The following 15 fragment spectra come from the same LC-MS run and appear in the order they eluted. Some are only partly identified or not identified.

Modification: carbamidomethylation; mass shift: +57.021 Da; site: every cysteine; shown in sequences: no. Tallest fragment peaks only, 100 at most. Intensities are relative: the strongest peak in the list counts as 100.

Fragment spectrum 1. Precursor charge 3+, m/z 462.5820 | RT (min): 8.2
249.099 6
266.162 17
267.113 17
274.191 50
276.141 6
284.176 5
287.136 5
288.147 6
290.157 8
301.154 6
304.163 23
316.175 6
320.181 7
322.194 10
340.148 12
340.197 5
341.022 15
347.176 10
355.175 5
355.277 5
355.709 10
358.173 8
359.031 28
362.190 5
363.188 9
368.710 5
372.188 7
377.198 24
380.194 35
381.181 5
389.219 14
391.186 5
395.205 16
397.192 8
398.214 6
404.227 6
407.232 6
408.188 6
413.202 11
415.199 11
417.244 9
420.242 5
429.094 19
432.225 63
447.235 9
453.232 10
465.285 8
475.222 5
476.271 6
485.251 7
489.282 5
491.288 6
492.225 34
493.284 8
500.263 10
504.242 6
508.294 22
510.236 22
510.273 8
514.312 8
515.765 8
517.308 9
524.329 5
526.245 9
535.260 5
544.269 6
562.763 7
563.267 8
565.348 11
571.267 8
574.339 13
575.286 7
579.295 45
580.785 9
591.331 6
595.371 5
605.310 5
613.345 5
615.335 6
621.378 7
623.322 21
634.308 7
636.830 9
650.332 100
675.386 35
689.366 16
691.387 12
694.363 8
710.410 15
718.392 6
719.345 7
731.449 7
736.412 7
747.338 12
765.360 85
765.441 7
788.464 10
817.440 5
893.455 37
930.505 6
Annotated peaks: no ion series assigned
Candidate sequences: no peptide assigned

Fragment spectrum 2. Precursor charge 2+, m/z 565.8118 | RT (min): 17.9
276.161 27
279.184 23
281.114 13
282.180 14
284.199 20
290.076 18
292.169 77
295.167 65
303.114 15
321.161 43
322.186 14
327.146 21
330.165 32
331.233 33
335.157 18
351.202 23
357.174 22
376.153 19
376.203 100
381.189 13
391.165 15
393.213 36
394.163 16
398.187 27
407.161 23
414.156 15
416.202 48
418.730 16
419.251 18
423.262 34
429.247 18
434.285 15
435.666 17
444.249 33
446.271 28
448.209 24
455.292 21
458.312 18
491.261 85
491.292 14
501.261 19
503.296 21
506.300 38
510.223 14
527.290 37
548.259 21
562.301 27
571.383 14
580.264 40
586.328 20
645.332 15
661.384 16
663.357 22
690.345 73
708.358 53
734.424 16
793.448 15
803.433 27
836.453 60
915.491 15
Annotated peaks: no ion series assigned
Candidate sequences: unidentified

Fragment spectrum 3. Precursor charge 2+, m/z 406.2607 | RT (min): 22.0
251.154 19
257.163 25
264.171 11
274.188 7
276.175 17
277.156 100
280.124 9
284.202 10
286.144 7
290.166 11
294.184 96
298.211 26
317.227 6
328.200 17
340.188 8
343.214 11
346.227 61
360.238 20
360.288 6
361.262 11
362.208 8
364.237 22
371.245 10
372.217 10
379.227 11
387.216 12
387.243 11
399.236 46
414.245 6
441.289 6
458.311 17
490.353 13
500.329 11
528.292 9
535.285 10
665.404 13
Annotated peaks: no ion series assigned
Candidate sequences: no reliable match

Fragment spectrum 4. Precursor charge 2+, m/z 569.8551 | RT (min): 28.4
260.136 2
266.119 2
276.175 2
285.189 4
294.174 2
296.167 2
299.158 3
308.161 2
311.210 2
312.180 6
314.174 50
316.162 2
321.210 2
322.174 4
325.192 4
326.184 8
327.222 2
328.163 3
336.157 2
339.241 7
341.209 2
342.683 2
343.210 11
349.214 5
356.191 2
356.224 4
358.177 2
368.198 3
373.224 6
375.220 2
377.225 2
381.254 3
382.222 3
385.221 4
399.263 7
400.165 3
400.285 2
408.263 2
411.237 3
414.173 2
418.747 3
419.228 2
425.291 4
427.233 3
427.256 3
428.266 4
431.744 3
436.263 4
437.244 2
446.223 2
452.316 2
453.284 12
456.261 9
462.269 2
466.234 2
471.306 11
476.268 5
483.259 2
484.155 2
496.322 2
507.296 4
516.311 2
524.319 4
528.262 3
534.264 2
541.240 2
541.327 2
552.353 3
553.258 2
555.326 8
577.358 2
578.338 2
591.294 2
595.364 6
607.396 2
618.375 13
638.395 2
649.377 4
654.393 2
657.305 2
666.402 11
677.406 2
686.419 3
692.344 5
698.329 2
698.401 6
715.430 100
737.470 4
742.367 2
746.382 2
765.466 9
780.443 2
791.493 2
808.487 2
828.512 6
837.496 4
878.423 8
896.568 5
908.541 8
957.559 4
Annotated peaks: no ion series assigned
Candidate sequences: unassigned

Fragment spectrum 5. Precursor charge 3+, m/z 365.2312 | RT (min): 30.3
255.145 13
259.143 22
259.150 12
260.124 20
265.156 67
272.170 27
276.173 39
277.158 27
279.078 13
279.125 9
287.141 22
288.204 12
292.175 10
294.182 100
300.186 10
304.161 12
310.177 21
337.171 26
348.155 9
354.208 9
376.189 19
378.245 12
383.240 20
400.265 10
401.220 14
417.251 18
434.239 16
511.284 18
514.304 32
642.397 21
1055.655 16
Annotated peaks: 272.170: y(2) | 265.156: y(5)++ | 642.397: y(6) | 378.245: y(7)++ | 255.145: y(2)-NH3
Candidate sequences:
* LAGPILLSGRP	uncertain

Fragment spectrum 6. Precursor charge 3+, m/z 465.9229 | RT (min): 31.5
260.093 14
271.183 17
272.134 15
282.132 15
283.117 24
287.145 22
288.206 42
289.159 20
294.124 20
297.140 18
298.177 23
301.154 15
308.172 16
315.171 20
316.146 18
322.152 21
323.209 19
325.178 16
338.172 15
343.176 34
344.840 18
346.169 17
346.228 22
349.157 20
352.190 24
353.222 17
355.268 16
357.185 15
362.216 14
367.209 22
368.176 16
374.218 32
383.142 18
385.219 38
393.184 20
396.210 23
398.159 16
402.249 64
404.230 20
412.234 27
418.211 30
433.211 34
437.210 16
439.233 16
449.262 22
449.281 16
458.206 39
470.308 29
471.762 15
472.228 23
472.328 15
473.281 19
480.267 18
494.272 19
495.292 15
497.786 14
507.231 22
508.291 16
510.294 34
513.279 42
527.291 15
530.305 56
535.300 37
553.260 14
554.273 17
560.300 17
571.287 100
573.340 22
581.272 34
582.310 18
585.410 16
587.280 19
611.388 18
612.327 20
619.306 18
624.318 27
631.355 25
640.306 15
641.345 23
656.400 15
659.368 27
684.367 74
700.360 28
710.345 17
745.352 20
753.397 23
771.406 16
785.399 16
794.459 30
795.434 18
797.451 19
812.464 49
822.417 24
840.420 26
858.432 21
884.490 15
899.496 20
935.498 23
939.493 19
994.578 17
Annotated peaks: no ion series assigned
Candidate sequences: unidentified

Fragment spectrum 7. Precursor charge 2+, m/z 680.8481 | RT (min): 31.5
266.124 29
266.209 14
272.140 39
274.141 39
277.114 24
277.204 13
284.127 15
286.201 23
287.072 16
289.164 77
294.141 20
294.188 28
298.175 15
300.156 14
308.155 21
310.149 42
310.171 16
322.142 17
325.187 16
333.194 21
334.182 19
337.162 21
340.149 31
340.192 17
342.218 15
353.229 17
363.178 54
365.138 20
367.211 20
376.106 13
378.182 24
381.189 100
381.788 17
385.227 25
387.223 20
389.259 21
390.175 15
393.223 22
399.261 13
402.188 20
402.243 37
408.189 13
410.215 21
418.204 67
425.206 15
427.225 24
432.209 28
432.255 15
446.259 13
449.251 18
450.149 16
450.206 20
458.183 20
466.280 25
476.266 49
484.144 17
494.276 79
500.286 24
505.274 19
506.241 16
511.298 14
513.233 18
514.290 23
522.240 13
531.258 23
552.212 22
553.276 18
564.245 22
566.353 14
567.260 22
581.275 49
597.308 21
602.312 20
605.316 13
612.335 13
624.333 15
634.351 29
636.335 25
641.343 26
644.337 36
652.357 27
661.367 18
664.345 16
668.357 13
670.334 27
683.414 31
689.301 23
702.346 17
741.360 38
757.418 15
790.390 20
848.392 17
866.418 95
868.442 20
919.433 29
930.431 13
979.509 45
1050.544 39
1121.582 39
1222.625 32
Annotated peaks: no ion series assigned
Candidate sequences: no peptide assigned

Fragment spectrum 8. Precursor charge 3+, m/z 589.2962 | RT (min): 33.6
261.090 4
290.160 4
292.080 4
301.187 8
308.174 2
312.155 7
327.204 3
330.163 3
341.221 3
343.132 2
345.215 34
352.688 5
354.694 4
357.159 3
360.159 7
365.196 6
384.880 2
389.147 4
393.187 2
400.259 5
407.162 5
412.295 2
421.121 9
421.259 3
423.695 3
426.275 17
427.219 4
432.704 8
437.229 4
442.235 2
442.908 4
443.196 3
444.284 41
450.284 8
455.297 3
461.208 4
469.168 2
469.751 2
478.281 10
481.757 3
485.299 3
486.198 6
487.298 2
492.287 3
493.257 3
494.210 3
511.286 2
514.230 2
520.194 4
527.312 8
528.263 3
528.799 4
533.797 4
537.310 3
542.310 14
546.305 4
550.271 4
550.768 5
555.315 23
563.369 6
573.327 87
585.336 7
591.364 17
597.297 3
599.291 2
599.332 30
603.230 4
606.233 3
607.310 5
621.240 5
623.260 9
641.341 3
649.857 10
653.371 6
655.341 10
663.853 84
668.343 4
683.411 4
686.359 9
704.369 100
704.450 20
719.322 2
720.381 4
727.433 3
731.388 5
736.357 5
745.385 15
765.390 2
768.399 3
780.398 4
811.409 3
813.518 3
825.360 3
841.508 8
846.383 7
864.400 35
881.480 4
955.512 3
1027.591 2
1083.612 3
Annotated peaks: no ion series assigned
Candidate sequences: unknown

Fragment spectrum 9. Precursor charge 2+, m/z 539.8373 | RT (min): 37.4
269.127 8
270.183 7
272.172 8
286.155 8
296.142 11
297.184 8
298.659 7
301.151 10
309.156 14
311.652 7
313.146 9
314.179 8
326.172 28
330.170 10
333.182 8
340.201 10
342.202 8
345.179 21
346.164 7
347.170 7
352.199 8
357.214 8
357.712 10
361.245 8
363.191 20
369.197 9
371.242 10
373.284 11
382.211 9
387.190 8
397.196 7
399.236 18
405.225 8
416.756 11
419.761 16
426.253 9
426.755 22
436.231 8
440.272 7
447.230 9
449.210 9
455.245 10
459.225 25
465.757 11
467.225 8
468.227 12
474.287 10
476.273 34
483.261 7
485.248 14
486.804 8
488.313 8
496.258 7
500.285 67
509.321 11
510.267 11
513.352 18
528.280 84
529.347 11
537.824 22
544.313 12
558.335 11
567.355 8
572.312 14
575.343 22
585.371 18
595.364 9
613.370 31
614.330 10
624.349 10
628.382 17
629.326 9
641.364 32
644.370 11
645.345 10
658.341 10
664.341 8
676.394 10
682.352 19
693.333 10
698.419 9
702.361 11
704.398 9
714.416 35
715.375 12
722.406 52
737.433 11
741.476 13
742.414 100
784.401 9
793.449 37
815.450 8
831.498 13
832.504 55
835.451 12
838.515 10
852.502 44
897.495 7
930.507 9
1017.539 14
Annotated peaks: no ion series assigned
Candidate sequences: not identified

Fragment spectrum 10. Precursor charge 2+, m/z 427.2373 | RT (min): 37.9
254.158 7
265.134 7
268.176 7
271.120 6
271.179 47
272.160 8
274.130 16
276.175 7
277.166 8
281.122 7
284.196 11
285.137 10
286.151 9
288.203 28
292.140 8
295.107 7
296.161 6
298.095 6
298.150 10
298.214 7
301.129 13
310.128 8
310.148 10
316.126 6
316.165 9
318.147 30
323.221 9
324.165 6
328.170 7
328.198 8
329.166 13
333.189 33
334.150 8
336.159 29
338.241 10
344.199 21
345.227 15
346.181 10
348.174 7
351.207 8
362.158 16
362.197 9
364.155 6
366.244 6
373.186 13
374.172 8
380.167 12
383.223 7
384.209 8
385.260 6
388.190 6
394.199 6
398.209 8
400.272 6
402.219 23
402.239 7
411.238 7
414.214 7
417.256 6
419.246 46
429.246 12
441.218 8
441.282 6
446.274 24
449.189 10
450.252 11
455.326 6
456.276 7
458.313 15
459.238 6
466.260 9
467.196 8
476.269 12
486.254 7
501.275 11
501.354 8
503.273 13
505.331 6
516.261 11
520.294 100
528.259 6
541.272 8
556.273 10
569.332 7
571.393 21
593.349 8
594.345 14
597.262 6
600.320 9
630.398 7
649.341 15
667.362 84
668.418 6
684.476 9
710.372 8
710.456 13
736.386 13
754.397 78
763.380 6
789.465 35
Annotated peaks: 288.203: y(2) | 419.246: y(3) | 520.294: y(4) | 667.362: y(5) | 754.397: y(6) | 271.179: y(2)-NH3 | 402.219: y(3)-NH3 | 503.273: y(4)-NH3 | 736.386: y(6)-H2O | 316.165: b(3)-H2O | 318.147: int(SFT-H2O) | 328.170: int(TML-H2O) | 336.159: int(SFT) | 346.181: int(TML) | 362.158: int(FTM-H2O) | 380.167: int(FTM) | 467.196: int(SFTM)
Candidate sequences:
* VSFTMLR	probable
Elemental formula: C38H64N10O10S | Precursor error: +8.5 ppm | Matched intensity: 41% | Species: Hordeum vulgare

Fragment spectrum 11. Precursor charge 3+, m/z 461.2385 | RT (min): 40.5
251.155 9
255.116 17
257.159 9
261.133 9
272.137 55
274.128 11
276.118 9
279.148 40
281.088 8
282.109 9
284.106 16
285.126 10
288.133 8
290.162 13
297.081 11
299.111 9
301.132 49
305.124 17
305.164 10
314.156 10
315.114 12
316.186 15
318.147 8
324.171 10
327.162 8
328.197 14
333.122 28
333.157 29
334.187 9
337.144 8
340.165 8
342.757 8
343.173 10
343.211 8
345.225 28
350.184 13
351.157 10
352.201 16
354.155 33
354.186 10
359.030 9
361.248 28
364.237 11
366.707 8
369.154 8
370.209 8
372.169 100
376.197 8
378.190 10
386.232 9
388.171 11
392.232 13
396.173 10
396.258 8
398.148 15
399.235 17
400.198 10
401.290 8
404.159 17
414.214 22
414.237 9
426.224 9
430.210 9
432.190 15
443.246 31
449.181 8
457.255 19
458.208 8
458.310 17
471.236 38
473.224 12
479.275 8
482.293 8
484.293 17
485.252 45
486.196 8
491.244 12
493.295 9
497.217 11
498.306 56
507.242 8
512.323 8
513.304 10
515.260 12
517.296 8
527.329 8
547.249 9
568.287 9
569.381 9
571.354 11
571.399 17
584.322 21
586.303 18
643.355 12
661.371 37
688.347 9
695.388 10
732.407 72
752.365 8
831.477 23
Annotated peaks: no ion series assigned
Candidate sequences: none found

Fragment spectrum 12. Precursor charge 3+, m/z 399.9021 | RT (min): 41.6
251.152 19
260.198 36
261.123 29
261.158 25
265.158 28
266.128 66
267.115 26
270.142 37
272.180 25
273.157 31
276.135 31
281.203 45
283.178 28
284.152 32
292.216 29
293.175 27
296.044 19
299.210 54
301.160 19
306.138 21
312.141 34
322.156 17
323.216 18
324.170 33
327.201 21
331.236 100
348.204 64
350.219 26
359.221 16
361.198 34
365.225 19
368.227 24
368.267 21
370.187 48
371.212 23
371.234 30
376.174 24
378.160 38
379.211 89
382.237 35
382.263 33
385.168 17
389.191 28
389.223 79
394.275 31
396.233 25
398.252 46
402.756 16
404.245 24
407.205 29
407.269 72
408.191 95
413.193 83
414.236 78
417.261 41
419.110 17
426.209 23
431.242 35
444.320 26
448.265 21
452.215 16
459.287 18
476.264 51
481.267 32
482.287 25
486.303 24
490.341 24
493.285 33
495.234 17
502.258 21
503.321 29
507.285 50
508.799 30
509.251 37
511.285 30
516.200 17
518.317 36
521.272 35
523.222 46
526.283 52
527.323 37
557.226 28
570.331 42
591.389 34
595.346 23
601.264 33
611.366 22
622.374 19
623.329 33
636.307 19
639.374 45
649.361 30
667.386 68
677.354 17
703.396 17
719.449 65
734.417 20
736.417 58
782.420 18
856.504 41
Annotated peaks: 331.236: y(3) | 444.320: y(4) | 591.389: y(5) | 719.449: y(6) | 856.504: y(7)
Candidate sequences:
* MPLHQFLLAK	favoured
Likely co-fragmented peptide: LGKIDPYFLK (3+, m/z 398.57): 260.198: y(2) | 299.210: b(3) | 407.269: y(3) | 527.323: b(5) | 570.331: y(4) | 667.386: y(5)

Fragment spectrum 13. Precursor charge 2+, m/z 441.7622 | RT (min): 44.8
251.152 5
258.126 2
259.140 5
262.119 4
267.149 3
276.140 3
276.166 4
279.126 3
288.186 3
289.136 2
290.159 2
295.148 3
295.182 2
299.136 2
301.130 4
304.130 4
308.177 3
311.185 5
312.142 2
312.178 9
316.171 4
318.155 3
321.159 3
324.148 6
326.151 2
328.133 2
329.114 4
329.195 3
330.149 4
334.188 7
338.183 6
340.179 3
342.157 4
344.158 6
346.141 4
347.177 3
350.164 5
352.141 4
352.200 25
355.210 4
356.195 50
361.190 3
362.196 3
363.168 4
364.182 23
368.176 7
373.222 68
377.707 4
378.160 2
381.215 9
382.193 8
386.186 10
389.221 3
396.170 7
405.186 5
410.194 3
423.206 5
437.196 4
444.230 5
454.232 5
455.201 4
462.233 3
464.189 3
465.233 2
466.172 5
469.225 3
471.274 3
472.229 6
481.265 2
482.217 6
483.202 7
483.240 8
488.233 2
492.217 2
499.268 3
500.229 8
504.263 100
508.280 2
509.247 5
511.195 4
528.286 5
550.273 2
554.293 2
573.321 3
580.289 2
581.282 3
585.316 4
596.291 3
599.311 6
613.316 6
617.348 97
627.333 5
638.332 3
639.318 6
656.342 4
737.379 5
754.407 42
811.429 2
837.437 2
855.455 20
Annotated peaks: no ion series assigned
Candidate sequences: none found

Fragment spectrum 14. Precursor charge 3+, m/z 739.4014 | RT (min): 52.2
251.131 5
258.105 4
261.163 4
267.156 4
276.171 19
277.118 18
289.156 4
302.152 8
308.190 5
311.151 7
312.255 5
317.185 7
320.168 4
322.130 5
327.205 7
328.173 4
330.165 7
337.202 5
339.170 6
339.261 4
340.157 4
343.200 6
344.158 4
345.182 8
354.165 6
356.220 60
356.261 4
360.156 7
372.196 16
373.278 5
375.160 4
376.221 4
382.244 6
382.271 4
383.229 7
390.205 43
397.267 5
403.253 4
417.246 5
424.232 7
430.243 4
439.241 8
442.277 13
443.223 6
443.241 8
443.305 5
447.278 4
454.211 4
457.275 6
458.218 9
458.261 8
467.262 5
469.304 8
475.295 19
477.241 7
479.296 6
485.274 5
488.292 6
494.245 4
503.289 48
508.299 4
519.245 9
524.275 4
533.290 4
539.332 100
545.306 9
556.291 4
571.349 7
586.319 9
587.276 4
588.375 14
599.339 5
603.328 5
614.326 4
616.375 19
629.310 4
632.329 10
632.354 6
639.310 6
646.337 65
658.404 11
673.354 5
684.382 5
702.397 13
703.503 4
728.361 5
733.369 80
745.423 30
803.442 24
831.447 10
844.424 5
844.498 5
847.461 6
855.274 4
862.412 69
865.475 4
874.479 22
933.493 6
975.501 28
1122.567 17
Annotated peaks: no ion series assigned
Candidate sequences: none found

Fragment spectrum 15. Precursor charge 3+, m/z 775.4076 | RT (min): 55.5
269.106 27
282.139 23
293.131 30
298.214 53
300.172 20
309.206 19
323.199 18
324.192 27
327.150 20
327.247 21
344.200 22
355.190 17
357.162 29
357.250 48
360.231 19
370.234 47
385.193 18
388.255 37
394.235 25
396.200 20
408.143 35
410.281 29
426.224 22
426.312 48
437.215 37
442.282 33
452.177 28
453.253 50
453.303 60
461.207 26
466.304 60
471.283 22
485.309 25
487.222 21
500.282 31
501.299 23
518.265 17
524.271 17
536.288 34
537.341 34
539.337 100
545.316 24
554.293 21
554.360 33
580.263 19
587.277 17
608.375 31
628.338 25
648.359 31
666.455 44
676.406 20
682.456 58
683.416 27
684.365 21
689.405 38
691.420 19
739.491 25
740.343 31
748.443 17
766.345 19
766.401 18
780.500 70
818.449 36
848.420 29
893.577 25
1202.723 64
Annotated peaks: no ion series assigned
Candidate sequences: no reliable match

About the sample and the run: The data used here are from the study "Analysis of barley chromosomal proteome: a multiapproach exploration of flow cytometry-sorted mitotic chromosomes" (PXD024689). Organism: Hordeum vulgare. Conditions of this sample: strain: Morex. Protease for the digest: trypsin. MS used: maXis.